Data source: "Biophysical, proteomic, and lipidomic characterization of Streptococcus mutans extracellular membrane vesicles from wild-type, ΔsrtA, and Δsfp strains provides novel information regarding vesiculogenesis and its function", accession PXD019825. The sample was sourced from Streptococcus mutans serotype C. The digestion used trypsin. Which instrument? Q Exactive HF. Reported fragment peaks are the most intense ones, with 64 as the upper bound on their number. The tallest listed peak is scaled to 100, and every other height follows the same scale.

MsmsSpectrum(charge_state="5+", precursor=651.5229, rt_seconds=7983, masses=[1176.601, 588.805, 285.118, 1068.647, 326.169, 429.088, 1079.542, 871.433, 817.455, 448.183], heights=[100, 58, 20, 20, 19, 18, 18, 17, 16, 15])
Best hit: NSTYPIDLIVSHMSEINYPDFSYLLGHK [0.60]
Neutral mass: 3252.578 Da
Marked peaks: 285.118: b3-H2O | 326.169: int PID | 448.183: b4-H2O | 588.805: y10^2 | 817.455: y7 | 1079.542: y9 | 1176.601: y10